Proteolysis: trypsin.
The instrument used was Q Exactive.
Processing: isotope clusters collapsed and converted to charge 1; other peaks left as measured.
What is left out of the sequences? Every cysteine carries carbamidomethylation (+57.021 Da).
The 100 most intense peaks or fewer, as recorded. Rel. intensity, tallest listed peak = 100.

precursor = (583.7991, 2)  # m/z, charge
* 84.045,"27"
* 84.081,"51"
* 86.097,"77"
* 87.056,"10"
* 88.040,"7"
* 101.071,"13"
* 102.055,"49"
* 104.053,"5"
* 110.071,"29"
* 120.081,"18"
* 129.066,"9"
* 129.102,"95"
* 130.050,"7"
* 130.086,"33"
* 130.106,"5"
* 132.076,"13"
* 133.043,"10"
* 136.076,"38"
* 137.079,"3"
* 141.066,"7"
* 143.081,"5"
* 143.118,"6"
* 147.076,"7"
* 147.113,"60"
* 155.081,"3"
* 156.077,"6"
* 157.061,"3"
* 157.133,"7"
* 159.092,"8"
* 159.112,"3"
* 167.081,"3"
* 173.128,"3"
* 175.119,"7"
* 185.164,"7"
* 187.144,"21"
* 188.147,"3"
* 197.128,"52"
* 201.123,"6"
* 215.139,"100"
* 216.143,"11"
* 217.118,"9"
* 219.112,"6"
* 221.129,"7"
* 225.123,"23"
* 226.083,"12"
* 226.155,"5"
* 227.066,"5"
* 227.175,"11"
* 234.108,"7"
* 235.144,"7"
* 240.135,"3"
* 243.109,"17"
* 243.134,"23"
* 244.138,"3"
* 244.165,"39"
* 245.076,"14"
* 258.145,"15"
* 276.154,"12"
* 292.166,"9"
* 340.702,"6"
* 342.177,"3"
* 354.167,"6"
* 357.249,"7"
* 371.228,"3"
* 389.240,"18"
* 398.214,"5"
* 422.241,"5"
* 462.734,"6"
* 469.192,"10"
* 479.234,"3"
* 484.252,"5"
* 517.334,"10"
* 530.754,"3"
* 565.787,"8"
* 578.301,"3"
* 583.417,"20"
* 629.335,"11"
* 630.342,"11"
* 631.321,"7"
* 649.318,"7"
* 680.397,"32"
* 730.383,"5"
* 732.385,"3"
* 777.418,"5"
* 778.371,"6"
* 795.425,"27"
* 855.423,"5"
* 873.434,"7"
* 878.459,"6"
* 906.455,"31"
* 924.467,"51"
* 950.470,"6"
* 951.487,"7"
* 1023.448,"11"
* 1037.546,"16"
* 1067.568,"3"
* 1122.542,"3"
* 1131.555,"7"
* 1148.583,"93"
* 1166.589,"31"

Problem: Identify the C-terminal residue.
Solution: Lysine [K].

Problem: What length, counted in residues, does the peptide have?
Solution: The peptide is 9 residues long.

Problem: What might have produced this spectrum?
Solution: ELEDYKLEK
Est. probability: 0.99

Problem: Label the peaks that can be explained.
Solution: 84.045 Imm-E-H2O, 84.081 Imm-K-NH3, 86.097 Imm-L/I, 88.040 Imm-D, 102.055 a1+, 129.102 y1-H2O+, 130.086 y1-NH3+, 130.106 y1-H2O+ isotope, 136.076 Imm-Y, 137.079 Imm-Y isotope, 147.113 y1+, 215.139 a2+, 216.143 a2+ isotope, 225.123 b2-H2O+, 227.066 ED-H2O internal, 243.134 b2+, 244.138 b2+ isotope, 245.076 ED internal, 258.145 y2-H2O+, 276.154 y2+, 292.166 YK internal, 340.702 y5++, 354.167 b3-H2O+, 371.228 y3-H2O+, 389.240 y3+, 398.214 y6++, 462.734 y7++, 469.192 b4-H2O+, 517.334 y4+, 680.397 y5+, 777.418 y6-H2O+, 795.425 y6+, 873.434 b7-H2O+, 906.455 y7-H2O+, 924.467 y7+, 1037.546 y8+, 1166.589 precursor+

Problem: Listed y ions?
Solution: y1, y2, y3, y4, y5, y6, y7 and y8.

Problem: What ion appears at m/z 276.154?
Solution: m/z 276.154 represents y2+, namely the last 2 residues (EK), charge 1+.